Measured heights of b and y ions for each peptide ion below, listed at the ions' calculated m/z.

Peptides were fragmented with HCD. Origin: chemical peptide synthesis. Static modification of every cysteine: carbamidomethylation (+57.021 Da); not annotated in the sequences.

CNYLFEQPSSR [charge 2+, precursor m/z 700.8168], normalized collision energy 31
1240.5957  3.0 (y10)
1126.5527  33.0 (y9)
963.4894  57.0 (y8)
850.4053  100.0 (y7)
703.3369  40.0 (y6)
698.2966  2.0 (b5)
574.2944  27.0 (y5)
551.2283  7.0 (b4)
446.2358  45.0 (y4)
438.1442  63.0 (b3)
349.1830  2.0 (y3)
275.0808  57.0 (b2)
262.1510  2.0 (y2)
175.1190  6.0 (y1)

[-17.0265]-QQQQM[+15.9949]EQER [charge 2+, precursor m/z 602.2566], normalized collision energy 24
836.3567  78.0 (y6)
772.2930  33.0 (b6)
708.2981  100.0 (y5)
643.2504  59.0 (b5)
561.2627  69.0 (y4)
496.2150  56.0 (b4)
482.7113  72.0 (y7++)
432.2201  63.0 (y3)
368.1565  99.0 (b3)
304.1616  85.0 (y2)
240.0979  49.0 (b2)
175.1190  36.0 (y1)

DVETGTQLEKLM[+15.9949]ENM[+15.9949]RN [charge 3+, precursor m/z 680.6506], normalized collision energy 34
1309.6239  1.0 (y10)
1196.5398  4.0 (y9)
1067.4972  5.0 (y8)
913.4246  14.0 (y15++)
876.3950  4.0 (b15++)
848.9033  18.0 (y14++)
826.3182  9.0 (y6)
798.3795  18.0 (y13++)
769.8687  6.0 (y12++)
719.3448  7.0 (y11++)
679.2828  12.0 (y5)
655.3156  20.0 (y10++)
598.7736  10.0 (y9++)
550.2402  11.0 (y4)
534.2523  12.0 (y8++)
470.2048  1.0 (y7++)
445.1929  5.0 (b4)
436.1973  5.0 (y3)
413.6628  2.0 (y6++)
344.1452  24.0 (b3)
340.1451  2.0 (y5++)
289.1619  6.0 (y2)
215.1026  100.0 (b2)
133.0608  24.0 (y1)

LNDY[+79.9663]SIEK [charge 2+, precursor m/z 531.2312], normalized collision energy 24
948.3710  92.0 (y7)
915.3495  3.0 (b7)
834.3281  100.0 (y6)
719.3011  20.0 (y5)
586.1909  3.0 (b4)
476.2715  8.0 (y4)
474.6891  24.0 (y7++)
417.6677  4.0 (y6++)
343.1612  8.0 (b3)
276.1554  9.0 (y2)
228.1343  33.0 (b2)
147.1128  12.0 (y1)

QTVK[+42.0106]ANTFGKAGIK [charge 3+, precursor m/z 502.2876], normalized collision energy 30
1006.5680  15.0 (y10)
935.5309  14.0 (y9)
821.4880  25.0 (y8)
720.4403  48.0 (y7)
688.8984  10.0 (y13++)
638.3746  33.0 (y12++)
588.8404  100.0 (y11++)
573.3719  79.0 (y6)
516.3504  6.0 (y5)
503.7876  69.0 (y10++)
468.2691  23.0 (y9++)
411.2476  16.0 (y8++)
388.2554  14.0 (y4)
360.7238  14.0 (y7++)
329.1819  10.0 (b3)
317.2183  8.0 (y3)
287.1896  5.0 (y6++)
260.1969  3.0 (y2)
230.1135  6.0 (b2)
147.1128  28.0 (y1)

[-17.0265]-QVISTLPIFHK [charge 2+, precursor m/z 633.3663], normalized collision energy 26
1119.6198  3.0 (b10)
1055.6248  1.0 (y9)
942.5407  29.0 (y8)
855.5087  20.0 (y7)
754.4610  24.0 (y6)
641.3770  100.0 (y5)
625.3555  4.0 (b6)
544.3242  3.0 (y4)
528.3160  15.0 (y9++)
512.2715  6.0 (b5)
471.7740  31.0 (y8++)
431.2401  10.0 (y3)
428.2580  3.0 (y7++)
411.2238  10.0 (b4)
377.7342  2.0 (y6++)
324.1918  31.0 (b3)
321.1921  2.0 (y5++)
284.1717  12.0 (y2)
211.1077  1.0 (b2)
147.1128  6.0 (y1)

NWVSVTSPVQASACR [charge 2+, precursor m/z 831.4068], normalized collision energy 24
1361.6842  37.0 (y13)
1262.6157  100.0 (y12)
1175.5837  23.0 (y11)
1169.5950  2.0 (b11)
1098.5579  2.0 (b10)
1076.5153  96.0 (y10)
975.4677  59.0 (y9)
970.4993  2.0 (b9)
888.4356  76.0 (y8)
791.3829  3.0 (y7)
774.3781  5.0 (b7)
692.3145  9.0 (y6)
687.3461  12.0 (b6)
681.3457  5.0 (y13++)
588.2955  2.0 (y11++)
586.2984  6.0 (b5)
564.2559  9.0 (y5)
493.2188  11.0 (y4)
488.2375  4.0 (y9++)
487.2299  17.0 (b4)
444.7214  3.0 (y8++)
406.1867  4.0 (y3)
400.1979  80.0 (b3)
335.1496  3.0 (y2)
301.1295  83.0 (b2)
175.1190  2.0 (y1)